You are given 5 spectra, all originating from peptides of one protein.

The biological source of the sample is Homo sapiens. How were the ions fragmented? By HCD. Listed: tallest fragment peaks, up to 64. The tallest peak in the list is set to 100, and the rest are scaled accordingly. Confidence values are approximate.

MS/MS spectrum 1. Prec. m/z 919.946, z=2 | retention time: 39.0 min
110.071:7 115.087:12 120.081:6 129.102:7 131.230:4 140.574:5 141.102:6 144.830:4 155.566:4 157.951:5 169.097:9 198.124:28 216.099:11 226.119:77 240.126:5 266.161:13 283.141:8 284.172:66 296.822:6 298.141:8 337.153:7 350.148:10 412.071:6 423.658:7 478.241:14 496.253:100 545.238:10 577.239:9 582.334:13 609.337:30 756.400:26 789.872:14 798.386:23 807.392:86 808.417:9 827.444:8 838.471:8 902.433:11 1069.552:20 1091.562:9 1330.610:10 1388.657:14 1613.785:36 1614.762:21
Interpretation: PQPQGFDNQAFLPDHK (near certain, 99%)
Labelled peaks:
284.172 y2
496.253 y4
609.337 y5
756.400 y6
827.444 y7
1069.552 y9
1388.657 y12
1613.785 y14
807.392 y14++
226.119 b2
129.102 y1-H2O
266.161 y2-H2O
478.241 y4-H2O
798.386 y14-H2O++
198.124 a2
283.141 PQG internal
350.148 PDH internal
545.238 PQGFD internal
110.071 H immonium
120.081 F immonium

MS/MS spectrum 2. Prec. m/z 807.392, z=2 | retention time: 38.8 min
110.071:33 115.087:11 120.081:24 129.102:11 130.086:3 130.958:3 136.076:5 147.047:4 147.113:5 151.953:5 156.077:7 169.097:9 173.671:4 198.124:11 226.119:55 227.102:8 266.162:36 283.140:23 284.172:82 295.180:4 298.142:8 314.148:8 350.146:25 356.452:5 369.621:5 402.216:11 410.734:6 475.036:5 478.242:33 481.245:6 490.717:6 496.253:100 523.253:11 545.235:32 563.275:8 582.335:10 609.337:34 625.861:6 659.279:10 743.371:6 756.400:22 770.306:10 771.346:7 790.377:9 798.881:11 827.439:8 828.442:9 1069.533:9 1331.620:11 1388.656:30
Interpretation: PQGFDNQAFLPDHK (near certain, 99%)
Labelled peaks:
147.113 y1
284.172 y2
496.253 y4
609.337 y5
756.400 y6
827.439 y7
1069.533 y9
1331.620 y11
1388.656 y12
226.119 b2
283.140 b3
545.235 b5
659.279 b6
129.102 y1-H2O
130.086 y1-NH3
266.162 y2-H2O
478.242 y4-H2O
770.306 b7-NH3
198.124 a2
798.881 parent-NH3++
314.148 NQA internal
350.146 PDH internal
110.071 H immonium
120.081 F immonium

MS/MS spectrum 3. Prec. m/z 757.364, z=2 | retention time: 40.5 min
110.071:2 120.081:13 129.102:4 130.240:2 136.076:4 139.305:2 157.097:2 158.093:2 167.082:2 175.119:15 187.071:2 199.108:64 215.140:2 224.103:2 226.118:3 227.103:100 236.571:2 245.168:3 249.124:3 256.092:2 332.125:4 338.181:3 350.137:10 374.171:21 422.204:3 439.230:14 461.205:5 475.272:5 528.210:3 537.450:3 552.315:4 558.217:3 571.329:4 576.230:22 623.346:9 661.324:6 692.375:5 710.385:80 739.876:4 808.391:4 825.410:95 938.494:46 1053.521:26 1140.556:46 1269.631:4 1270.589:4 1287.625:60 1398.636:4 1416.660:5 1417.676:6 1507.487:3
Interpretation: PEFSDLN[+0.9840]SAITYR (near certain, 99%)
Labelled peaks:
175.119 y1
338.181 y2
439.230 y3
552.315 y4
623.346 y5
710.385 y6
825.410 y7
938.494 y8
1053.521 y9
1140.556 y10
1287.625 y11
1416.660 y12
227.103 b2
374.171 b3
461.205 b4
576.230 b5
158.093 y1-NH3
422.204 y3-NH3
692.375 y6-H2O
808.391 y7-NH3
1270.589 y11-NH3
558.217 b5-H2O
199.108 a2
215.140 IT internal
332.125 FSD-H2O internal
350.137 FSD internal
120.081 F immonium
136.076 Y immonium

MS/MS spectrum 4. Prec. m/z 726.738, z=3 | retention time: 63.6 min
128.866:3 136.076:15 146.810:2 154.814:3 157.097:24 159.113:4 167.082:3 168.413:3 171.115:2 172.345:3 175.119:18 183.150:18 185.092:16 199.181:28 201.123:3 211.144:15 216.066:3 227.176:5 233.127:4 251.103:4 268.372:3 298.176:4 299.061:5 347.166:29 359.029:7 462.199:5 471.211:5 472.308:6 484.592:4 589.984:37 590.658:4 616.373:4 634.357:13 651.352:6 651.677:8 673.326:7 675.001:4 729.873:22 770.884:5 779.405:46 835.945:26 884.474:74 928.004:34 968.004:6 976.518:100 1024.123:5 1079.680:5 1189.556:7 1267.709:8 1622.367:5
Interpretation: ILPSPLVLRPGPIYAEDGDR (near certain, 99%)
Labelled peaks:
175.119 y1
347.166 y3
462.199 y4
1189.556 y11
673.326 y12++
729.873 y13++
779.405 y14++
835.945 y15++
884.474 y16++
928.004 y17++
976.518 y18++
227.176 b2
770.884 y14-NH3++
968.004 y18-NH3++
199.181 a2
157.097 PS-CO internal
167.082 PS-H2O internal
183.150 LP-CO internal
185.092 PS internal
211.144 LP internal
298.176 LPS internal
136.076 Y immonium

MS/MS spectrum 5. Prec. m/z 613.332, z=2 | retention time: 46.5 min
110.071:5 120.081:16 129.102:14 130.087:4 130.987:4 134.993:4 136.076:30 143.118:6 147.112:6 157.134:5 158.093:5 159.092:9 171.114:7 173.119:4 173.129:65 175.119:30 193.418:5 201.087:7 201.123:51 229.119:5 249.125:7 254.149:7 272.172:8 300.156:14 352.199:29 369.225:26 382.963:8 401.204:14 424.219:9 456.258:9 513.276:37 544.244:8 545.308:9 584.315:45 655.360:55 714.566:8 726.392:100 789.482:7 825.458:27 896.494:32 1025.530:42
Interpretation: TVEAVAAAGSPPR (near certain, 99%)
Labelled peaks:
175.119 y1
272.172 y2
369.225 y3
456.258 y4
513.276 y5
584.315 y6
655.360 y7
726.392 y8
825.458 y9
896.494 y10
1025.530 y11
201.123 b2
401.204 b4
158.093 y1-NH3
352.199 y3-NH3
173.129 a2
143.118 AV-CO internal
171.114 AV internal
201.087 EA internal
229.119 VE internal
300.156 VEA internal

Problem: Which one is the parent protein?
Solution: Cadherin-related family member 5 (CDHR5, Q9HBB8).

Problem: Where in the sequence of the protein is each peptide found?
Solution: ILPSPLVLRPGPIYAEDGDR (262-281), TVEAVAAAGSPPR (341-353), PEFSDLNSAITYR (390-402), PQPQGFDNQAFLPDHK (708-723), PQGFDNQAFLPDHK (710-723).

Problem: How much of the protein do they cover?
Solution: Covered: 62 of 845 residues = 7%.